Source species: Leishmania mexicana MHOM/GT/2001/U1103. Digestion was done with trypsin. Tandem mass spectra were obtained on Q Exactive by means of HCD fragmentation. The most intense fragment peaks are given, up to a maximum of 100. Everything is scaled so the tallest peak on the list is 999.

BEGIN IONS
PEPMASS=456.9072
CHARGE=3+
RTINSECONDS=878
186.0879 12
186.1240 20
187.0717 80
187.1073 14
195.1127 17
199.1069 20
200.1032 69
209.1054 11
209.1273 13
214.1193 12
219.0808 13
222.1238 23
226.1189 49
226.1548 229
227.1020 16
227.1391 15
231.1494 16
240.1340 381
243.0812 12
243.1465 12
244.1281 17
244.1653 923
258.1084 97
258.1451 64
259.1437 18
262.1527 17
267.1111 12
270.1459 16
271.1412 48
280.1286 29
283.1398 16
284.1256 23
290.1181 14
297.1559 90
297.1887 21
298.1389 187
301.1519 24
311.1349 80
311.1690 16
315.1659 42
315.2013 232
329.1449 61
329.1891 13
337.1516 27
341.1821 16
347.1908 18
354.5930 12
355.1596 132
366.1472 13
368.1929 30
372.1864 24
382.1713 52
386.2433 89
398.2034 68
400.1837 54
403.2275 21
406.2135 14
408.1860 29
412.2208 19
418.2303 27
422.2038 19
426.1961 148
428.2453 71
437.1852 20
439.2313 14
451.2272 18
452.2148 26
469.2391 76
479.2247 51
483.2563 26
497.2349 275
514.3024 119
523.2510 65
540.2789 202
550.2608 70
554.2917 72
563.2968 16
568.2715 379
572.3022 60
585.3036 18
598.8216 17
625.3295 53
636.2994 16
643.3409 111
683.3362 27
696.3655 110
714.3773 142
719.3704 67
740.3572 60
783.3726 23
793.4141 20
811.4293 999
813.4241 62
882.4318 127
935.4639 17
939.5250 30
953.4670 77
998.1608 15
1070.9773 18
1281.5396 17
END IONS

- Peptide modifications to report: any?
  No modification to report.

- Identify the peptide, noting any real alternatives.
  {"TAAGEKPAEGAAAPK": 0.99}

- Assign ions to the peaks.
  y2 at 244.1653 | y3 at 315.2013 | y4 at 386.2433 | y6 at 514.3024 | y7 at 643.3409 | y8 at 714.3773 | y9 at 811.4293 | y9²⁺ at 406.2135 | y10 at 939.5250 | y12²⁺ at 563.2968 | y13²⁺ at 598.8216 | b3 at 244.1281 | b4 at 301.1519 | y2-H2O at 226.1548 | y2-NH3 at 227.1391 | y7-H2O at 625.3295 | y8-H2O at 696.3655 | y9-H2O at 793.4141 | y12-H2O²⁺ at 554.2917 | b3-H2O at 226.1189 | b4-H2O at 283.1398 | b6-H2O at 540.2789 | parent-NH3³⁺ at 451.2272 | internal GE at 187.0717 | internal AAG at 200.1032 | internal AAA at 214.1193 | internal AAP at 240.1340 | internal AGE at 258.1084 | internal EK at 258.1451 | internal GAAA at 271.1412 | internal PAE-H2O at 280.1286 | internal GEK-H2O at 297.1559 | internal PAE at 298.1389 | internal AAAP at 311.1690 | internal GEK at 315.1659 | internal AAGE at 329.1449 | internal PAEG at 355.1596 | internal GEKP at 412.2208 | internal PAEGA at 426.1961 | internal PAEGAA at 497.2349

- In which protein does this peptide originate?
  Uncharacterized protein (LMXM_36_5100, E9ATU4), residues 471 to 485.

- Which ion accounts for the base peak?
  m/z 811.4293 is y9: the last 9 residues (PAEGAAAPK), charge 1+.

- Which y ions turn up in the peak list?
  y2, y3, y4, y6, y7, y8, y9, y10, y12 and y13.

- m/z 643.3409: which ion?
  Assignment for m/z 643.3409: y7, i.e. the last 7 residues (EGAAAPK), charge 1+.